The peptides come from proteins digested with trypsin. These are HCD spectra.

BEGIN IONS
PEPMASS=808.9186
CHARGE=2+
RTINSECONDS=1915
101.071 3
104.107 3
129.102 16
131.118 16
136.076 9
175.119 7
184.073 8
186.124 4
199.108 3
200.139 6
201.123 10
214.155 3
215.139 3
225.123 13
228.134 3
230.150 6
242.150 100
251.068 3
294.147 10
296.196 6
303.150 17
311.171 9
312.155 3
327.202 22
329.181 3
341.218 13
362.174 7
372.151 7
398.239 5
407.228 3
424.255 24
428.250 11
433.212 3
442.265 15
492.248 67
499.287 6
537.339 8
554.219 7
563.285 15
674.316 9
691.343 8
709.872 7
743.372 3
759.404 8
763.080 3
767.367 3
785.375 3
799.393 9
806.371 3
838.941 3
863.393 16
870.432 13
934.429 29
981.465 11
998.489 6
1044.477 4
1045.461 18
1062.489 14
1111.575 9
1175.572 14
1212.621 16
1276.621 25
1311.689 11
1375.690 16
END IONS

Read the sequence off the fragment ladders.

Charge 2+ and m/z 808.9186 put the neutral mass of the precursor at 1615.823 Da.

The y ions, taken from the C-terminus, build up from water plus a proton (19.018):
y2 294.147: +275.129 = maybe F + Q, or K + M(+15.99); order not shown
y4 492.248: +198.101 = maybe P + T; order not shown
y5 563.285: +71.037 = A
y6 691.343: +128.058 = Q
y7 806.371: +115.028 = D
y8 863.393: +57.022 = G
y9 934.429: +71.036 = A
y10 1062.489: +128.060 = Q
y11 1175.572: +113.083 = L/I
y12 1276.621: +101.049 = T
y13 1375.690: +99.069 = V
Going from the last y ion to the whole peptide (MH+): 241.14 = maybe L/I + Q; order not shown

Start at 1.007 (a proton) and follow the b series from the N-terminus:
b2 242.150: +241.143 = maybe L/I + Q; order not shown
b3 341.218: +99.068 = V
b4 442.265: +101.047 = T

Reading, N- to C-terminus: [241.143]VTLQAGDQA[198.101][275.129] (unresolved stretches are given as masses). L stands for leucine or isoleucine, which have the same mass.

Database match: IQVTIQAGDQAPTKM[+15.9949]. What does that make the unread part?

The gap of 241.143 is IQ, calculated 241.143.
The gap of 198.101 is PT, calculated 198.100.
The gap of 275.129 is KM[+15.9949], calculated 275.130.
The peptide's calculated mass is 1615.824 Da.

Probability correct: 99%
Labelled peaks: 242.150 [b2] | 492.248 [y4] | 934.429 [y9] | 1276.621 [y12] | 424.255 [b4-H2O] | 327.202 [int. PTK] | 1045.461 [y10-NH3] | 1212.621 [y12-CH4SO] | 1375.690 [y13] | 863.393 [y8] | 442.265 [b4] | 563.285 [y5] | 1062.489 [y10] | 1175.572 [y11] | 225.123 [b2-NH3] | 341.218 [b3] | 870.432 [y9-CH4SO] | 1311.689 [y13-CH4SO] | 428.250 [y4-CH4SO] | 294.147 [y2] | 201.123 [int. VT] | 311.171 [int. QVT-H2O] | 1111.575 [y11-CH4SO] | 674.316 [y6-NH3] | 799.393 [y8-CH4SO] | 537.339 [b5-H2O] | 691.343 [y6] | 372.151 [int. QAGD] | 230.150 [y2-CH4SO] | 499.287 [y5-CH4SO] | 200.139 [int. QV-CO] | 998.489 [y10-CH4SO] | 398.239 [int. APTK] | 1044.477 [y10-H2O] | 806.371 [y7] | 228.134 [int. QV] | 199.108 [int. PT] | 743.372 [y14-H2O++] | 214.155 [a2] | 329.181 [int. QVT] | 215.139 [int. TI] | 101.071 [immonium Q]